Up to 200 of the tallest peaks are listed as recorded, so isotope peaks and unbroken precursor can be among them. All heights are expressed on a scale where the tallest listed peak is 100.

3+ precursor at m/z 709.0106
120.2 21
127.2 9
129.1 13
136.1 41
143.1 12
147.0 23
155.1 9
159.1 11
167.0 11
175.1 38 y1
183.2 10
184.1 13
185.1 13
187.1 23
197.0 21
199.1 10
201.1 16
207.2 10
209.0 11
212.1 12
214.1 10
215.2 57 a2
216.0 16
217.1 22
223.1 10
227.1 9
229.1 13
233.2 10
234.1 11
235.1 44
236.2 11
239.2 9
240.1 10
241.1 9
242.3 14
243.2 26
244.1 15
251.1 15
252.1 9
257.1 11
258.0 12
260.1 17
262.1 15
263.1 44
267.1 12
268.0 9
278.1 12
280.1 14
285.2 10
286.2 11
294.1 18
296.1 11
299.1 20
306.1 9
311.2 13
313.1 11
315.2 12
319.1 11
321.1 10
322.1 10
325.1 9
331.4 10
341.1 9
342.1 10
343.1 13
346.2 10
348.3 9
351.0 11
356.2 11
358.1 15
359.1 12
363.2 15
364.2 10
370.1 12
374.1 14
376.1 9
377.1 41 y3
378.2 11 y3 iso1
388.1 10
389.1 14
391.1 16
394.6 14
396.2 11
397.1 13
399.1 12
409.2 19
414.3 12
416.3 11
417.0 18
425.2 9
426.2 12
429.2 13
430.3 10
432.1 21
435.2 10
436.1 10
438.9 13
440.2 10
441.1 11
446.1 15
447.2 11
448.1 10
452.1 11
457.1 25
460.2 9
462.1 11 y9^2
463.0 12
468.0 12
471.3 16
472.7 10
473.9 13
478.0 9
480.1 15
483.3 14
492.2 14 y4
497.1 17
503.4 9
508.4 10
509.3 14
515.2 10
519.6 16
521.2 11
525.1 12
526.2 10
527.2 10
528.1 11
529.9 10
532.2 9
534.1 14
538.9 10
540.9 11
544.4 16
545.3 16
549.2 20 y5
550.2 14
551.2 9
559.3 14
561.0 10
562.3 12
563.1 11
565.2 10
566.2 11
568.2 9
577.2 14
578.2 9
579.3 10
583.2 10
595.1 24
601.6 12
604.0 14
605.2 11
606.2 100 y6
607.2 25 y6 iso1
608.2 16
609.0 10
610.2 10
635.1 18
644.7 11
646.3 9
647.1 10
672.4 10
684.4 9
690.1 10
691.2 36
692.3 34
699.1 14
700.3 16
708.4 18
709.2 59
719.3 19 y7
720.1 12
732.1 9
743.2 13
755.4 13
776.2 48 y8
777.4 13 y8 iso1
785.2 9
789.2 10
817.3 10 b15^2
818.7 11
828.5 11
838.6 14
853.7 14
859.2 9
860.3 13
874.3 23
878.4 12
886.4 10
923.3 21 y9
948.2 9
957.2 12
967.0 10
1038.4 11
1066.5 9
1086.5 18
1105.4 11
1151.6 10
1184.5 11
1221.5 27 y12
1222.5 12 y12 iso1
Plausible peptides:
1. ELFS(+79.97)PLHALNFGIGGDTTR [95%]
Modified residues: phosphorylation on S4
Molecular formula: C92H142N25O31P
Precursor error: +2.8 ppm
Source protein: Platelet-activating factor acetylhydrolase IB subunit alpha2 (Pafah1b2, Q61206)
Protein positions: 61-79
Order not fixed by the main ion series: E1-H7, A8-N10

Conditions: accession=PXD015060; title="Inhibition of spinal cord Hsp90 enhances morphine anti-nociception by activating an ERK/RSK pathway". Organism(s): Mus musculus. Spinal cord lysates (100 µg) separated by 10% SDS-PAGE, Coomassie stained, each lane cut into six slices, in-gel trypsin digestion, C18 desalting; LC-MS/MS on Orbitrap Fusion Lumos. The sample: material: spinal cord lysate; extract: SDS-PAGE gel slice, in-gel trypsin digest. MS instrument: Orbitrap Fusion Lumos. Low-resolution MS/MS; allow 0.5 m/z on fragment masses.